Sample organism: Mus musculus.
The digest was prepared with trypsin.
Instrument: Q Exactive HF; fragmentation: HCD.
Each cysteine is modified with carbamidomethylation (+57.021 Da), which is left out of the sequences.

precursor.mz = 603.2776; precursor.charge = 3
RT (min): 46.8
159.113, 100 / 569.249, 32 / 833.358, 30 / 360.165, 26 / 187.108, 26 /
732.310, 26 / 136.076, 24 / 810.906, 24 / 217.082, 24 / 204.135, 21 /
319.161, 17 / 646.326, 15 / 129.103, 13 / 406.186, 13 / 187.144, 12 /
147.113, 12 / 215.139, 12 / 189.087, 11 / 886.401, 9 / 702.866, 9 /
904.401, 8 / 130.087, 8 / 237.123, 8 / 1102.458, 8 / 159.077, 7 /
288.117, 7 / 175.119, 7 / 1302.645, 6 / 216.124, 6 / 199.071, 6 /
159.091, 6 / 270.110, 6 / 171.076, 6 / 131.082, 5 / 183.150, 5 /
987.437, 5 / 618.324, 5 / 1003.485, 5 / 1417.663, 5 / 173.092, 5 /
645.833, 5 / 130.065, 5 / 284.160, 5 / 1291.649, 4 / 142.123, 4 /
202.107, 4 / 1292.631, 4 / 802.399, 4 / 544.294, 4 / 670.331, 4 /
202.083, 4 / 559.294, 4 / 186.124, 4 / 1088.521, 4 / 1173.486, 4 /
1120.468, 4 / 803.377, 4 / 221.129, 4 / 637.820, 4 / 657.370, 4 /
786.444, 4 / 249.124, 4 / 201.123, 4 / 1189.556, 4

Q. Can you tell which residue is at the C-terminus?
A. R = arginine.

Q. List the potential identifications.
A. ITSVDTADTATYYCAR, probability 0.99

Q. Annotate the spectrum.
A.
  569.25 y4
  833.36 y6
  732.31 y5
  136.08 imm(Y)
  406.19 y3
  187.14 a2
  215.14 b2
  886.40 b9-H2O
  904.40 y7
  1102.46 y9-H2O
  288.12 int DTA
  175.12 y1
  270.11 int DTA-H2O
  987.44 y8-H2O
  284.16 b3-H2O
  670.33 b7-H2O
  1173.49 y10-H2O
  1120.47 y9
  803.38 b8